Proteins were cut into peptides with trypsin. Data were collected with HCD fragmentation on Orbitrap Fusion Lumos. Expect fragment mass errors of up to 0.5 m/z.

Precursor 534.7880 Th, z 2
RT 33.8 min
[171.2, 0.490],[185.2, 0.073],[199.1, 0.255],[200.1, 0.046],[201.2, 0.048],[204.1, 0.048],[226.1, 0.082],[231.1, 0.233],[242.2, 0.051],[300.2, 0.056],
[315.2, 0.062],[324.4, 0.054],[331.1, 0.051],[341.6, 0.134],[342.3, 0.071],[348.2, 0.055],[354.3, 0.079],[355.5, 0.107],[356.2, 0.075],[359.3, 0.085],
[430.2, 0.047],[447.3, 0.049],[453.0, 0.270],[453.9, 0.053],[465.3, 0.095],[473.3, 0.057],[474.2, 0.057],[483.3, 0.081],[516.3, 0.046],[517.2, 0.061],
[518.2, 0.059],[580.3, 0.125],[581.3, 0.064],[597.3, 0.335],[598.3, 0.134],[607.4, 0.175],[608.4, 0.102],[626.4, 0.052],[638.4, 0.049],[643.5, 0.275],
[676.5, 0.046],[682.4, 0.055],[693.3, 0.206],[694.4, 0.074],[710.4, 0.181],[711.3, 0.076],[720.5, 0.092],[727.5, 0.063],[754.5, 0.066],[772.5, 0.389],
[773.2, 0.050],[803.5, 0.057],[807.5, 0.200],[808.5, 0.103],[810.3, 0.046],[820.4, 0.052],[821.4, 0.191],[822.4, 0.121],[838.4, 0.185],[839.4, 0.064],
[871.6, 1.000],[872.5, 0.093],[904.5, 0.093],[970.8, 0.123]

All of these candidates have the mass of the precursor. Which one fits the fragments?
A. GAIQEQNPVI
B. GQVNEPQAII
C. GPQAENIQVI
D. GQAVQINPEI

C

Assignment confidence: very high, 99%
Labelled peaks: 231.1 [y2], 354.3 [b4], 359.3 [y3], 465.3 [b5-H2O], 483.3 [b5], 580.3 [b6-NH3], 581.3 [b6-NH3 iso1], 597.3 [b6], 598.3 [b6 iso1], 693.3 [b7-NH3], 694.4 [b7-NH3 iso1], 710.4 [b7], 711.3 [b7 iso1], 820.4 [b8-H2O], 821.4 [b8-NH3], 822.4 [b8-NH3 iso1], 838.4 [b8], 839.4 [b8 iso1]